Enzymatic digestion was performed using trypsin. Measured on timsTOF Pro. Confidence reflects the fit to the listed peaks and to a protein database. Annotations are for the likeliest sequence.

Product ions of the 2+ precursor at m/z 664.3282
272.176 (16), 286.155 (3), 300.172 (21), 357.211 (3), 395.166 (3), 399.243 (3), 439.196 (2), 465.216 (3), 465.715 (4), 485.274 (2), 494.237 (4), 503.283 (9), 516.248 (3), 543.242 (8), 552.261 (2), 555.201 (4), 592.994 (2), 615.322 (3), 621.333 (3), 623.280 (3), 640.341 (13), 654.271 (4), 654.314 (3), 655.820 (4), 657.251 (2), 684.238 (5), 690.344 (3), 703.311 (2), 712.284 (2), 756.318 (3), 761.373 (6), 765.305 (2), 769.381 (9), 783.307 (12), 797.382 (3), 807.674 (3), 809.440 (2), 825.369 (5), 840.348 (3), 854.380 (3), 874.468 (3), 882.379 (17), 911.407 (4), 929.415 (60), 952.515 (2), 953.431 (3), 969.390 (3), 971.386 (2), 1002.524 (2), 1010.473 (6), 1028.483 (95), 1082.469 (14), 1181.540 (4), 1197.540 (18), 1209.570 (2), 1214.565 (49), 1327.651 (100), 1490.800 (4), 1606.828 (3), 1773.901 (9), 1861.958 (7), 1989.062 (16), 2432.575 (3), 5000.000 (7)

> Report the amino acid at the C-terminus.
Lysine, K.

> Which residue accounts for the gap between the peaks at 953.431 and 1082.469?
The gap comes to 129.038. The residue that fits is glutamate (E), residue mass 129.043.

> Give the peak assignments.
503.283 -> y4, 640.341 -> y5, 1028.483 -> y8, 1214.565 -> y9, 300.172 -> b2, 825.369 -> b6, 953.431 -> b7, 1082.469 -> b8, 1181.540 -> b9, 357.211 -> y3-H2O, 485.274 -> y4-H2O, 1010.473 -> y8-H2O, 1197.540 -> y9-NH3, 272.176 -> a2, 655.820 -> prec-NH3(2+), 1327.651 -> prec, 395.166 -> internal HQE, 494.237 -> internal HQEV

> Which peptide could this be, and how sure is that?
IWIC[+57.0215]DHQEVK [very high]

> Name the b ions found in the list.
b2, b6, b7, b8 and b9.

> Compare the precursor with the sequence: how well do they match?
Calculation gives m/z 664.3268, hence an error of +2.1 ppm.

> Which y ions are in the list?
y4, y5, y8 and y9.